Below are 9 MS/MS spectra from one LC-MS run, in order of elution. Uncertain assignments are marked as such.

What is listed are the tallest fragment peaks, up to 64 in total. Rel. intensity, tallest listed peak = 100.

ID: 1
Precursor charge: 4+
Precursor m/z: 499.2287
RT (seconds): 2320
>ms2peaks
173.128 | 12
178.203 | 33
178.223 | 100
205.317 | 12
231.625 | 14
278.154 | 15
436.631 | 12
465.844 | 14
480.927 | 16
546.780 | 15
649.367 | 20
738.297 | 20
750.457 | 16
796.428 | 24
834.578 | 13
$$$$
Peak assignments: 278.154 [y2], 738.297 [y6]
ID: NK[+114.0429]DEKYNHIDESEMK, probability 0.30 or NKDEK[+114.0429]YNHIDESEMK, probability 0.30
The doubt is over which residue is modified.

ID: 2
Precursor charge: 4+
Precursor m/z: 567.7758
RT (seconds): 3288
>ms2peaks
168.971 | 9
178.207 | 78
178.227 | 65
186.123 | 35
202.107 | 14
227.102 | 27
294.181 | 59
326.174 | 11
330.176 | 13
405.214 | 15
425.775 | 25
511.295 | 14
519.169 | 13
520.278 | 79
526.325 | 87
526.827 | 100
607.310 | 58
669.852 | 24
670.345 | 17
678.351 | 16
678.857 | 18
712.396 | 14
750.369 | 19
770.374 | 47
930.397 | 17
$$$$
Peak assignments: 294.181 [y2], 520.278 [y4], 607.310 [y5], 770.374 [y6], 930.397 [y7], 186.123 [b2], 511.295 [b5], 669.852 [b12^2], 405.214 [y3-H2O], 326.174 [internal PVE]
ID: GKPVEK[+114.0429]C[+57.0215]PLSGAC[+57.0215]YSPEFK, probability 0.80 or GK[+114.0429]PVEKC[+57.0215]PLSGAC[+57.0215]YSPEFK, probability 0.05
The doubt is over which residue is modified.
Taxon: Homo sapiens

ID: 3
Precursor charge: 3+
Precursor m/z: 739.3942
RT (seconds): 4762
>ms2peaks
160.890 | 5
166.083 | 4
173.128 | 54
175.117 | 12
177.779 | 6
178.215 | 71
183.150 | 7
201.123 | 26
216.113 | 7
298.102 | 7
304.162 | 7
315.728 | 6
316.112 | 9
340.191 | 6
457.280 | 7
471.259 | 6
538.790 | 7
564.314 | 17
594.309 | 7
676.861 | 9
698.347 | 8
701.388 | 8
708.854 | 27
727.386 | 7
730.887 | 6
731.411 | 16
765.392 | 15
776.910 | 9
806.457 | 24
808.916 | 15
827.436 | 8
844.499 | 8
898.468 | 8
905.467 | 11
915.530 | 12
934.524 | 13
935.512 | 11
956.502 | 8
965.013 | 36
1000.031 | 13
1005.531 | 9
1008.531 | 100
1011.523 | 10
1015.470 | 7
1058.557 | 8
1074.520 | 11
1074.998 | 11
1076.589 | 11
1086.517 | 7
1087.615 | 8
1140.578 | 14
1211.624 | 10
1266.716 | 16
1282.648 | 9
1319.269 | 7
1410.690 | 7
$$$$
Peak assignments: 175.117 [y1], 304.162 [y2], 564.314 [y4], 806.457 [y5], 934.524 [y6], 1005.531 [y7], 1076.589 [y8], 538.790 [y8^2], 965.013 [y15^2], 1008.531 [y16^2], 201.123 [b2], 898.468 [b8], 1140.578 [b10], 1211.624 [b11], 1282.648 [b12], 1058.557 [y8-H2O], 594.309 [y9-H2O^2], 956.502 [y15-NH3^2], 1000.031 [y16-NH3^2], 173.128 [a2]
ID: TVSPDRLELEAAQK[+114.0429]FLER, probability 0.99
Formula: C96H158N28O32
Intensity explained: 50%
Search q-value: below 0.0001
Taxon: Homo sapiens

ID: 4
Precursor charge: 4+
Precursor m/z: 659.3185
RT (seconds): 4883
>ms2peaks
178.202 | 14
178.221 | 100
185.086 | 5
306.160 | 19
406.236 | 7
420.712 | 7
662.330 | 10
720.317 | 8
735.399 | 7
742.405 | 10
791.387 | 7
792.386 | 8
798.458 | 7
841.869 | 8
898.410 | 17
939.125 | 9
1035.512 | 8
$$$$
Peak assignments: 306.160 [y2], 662.330 [y5], 791.387 [y6], 1035.512 [y8], 841.869 [y13^2], 898.410 [y14^2]
ID: NVK[+114.0429]HFVLDEC[+57.0215]DKMLEQLDMR, probability 0.90
Formula: C111H180N32O36S3
Intensity explained: 28%
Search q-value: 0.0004
Taxon: Homo sapiens

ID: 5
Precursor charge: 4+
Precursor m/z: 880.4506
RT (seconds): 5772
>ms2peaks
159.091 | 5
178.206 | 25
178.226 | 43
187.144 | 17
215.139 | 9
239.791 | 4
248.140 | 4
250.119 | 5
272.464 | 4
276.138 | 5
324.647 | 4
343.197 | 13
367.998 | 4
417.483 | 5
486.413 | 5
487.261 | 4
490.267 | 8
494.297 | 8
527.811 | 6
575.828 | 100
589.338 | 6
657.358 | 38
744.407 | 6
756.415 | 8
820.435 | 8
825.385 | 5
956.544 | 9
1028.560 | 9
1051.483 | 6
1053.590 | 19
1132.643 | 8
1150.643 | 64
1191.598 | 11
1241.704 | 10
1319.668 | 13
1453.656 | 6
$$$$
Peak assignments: 657.358 [y7], 756.415 [y8], 956.544 [y10], 1053.590 [y11], 1150.643 [y12], 575.828 [y12^2], 215.139 [b2], 343.197 [b3], 490.267 [b4], 589.338 [b5], 1132.643 [y12-H2O], 187.144 [a2], 494.297 [internal PPTVV], 744.407 [internal PTGFK[+114.0429]V], 159.091 [imm W]
ID: TIQFVDWC[+57.0215]PTGFK[+114.0429]VGINYQPPTVVPGGDLAK, probability 0.90
Formula: C162H244N40O46S
Intensity explained: 63%
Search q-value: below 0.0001

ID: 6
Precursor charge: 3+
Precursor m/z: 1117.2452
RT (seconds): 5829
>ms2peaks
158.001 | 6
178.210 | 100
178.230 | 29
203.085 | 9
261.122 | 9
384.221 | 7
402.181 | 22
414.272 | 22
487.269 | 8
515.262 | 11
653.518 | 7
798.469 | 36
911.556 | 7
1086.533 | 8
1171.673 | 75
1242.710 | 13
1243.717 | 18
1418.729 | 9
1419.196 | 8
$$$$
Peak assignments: 414.272 [y4], 798.469 [y8], 911.556 [y9], 1171.673 [y11], 1242.710 [y12], 203.085 [b2], 402.181 [b4], 515.262 [b5], 487.269 [a5], 261.122 [internal PY], 384.221 [internal AAQI], 1243.717 [y12 M+1]
ID: MAAQIIGNMYSLTDQK[+114.0429]DLAPYLPSVTPGLK, probability 0.90
Formula: C149H241N37O46S2
Intensity explained: 59%
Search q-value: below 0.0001
Taxon: Homo sapiens

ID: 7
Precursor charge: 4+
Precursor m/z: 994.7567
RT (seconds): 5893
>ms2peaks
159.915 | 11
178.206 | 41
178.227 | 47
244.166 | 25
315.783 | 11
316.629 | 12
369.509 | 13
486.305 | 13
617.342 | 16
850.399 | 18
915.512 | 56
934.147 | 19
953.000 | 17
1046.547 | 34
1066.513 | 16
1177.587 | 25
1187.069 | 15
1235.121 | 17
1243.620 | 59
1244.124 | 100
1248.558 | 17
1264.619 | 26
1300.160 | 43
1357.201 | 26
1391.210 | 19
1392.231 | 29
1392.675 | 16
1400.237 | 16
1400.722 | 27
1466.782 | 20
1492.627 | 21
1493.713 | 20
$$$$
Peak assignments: 244.166 [y2], 486.305 [y3], 617.342 [y4], 915.512 [y7], 1046.547 [y8], 1177.587 [y9], 1264.619 [y10], 1243.620 [b23^2], 1300.160 [b24^2], 1400.237 [b26^2], 1235.121 [b23-NH3^2], 1391.210 [b26-H2O^2], 1244.124 [b23^2 M+1]
ID: EIIQDVTLHDLDVANARPQGGQDILSMMGQLMK[+114.0429]PK, probability 0.90
Formula: C169H283N49O55S3
Intensity explained: 53%
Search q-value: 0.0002
Taxon: Homo sapiens

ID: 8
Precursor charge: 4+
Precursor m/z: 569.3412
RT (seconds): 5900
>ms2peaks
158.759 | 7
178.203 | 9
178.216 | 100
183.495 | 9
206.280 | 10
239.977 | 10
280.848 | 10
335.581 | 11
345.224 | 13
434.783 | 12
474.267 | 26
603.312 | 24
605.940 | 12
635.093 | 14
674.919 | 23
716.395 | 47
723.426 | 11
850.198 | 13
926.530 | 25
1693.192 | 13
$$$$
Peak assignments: 345.224 [y3], 474.267 [y4], 603.312 [y5], 716.395 [y6], 926.530 [y8], 674.919 [b11^2]
ID: K[+114.0429]LGEKILPEIIPILEEGLR, probability 0.55 or KLGEK[+114.0429]ILPEIIPILEEGLR, probability 0.35
The doubt is over which residue is modified.
Taxon: Homo sapiens

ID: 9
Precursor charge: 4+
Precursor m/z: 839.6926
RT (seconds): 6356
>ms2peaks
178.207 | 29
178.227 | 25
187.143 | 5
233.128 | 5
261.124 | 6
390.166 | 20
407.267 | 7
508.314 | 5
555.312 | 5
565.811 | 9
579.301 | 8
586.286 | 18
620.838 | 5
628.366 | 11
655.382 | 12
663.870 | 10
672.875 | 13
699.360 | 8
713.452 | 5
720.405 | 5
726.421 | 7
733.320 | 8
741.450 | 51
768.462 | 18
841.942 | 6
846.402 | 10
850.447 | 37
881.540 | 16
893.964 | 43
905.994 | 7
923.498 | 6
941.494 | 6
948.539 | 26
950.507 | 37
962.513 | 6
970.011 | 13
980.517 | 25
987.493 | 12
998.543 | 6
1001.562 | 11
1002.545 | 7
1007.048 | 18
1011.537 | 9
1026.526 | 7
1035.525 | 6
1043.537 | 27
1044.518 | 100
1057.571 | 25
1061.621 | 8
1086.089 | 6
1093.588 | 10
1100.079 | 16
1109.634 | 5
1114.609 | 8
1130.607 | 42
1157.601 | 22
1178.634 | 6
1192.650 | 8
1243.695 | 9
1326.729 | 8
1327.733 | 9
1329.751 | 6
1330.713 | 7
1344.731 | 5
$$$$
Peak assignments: 407.267 [y3], 508.314 [y4], 726.421 [y6], 987.493 [y9], 1044.518 [y10], 1157.601 [y11], 579.301 [y11^2], 655.382 [b6], 768.462 [b7], 881.540 [b8], 1109.634 [b10], 555.312 [b10^2], 620.838 [b11^2], 970.011 [b17^2], 1043.537 [b18^2], 1100.079 [b19^2], 923.498 [y9-CH4SO], 980.517 [y10-CH4SO], 1026.526 [y10-H2O], 390.166 [internal EM[+15.9949]I]
ID: VADKIQLINNMLDKVNEM[+15.9949]IIGGGM[+15.9949]AFTFLK, probability 0.90
Formula: C149H247N37O44S3
Intensity explained: 36%
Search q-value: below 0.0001
Taxon: Homo sapiens
Apparently also in the isolation window: KGELSIIPYEITLLSPC[+57.0215]LHMLPHLHFGLK (4+, m/z 839.96): 628.366 [b6], 741.450 [b7], 948.539 [y8], 1001.562 [b9], 1061.621 [y9], 1130.607 [b10], 1243.695 [b11]

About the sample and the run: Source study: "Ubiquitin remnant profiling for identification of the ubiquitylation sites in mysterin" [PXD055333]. Source species: Homo sapiens. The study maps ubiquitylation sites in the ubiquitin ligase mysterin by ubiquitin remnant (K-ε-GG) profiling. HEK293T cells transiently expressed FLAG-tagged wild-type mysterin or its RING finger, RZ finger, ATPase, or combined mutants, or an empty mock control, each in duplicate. Protein cleavage by trypsin. Measured on Orbitrap Fusion Lumos (HCD).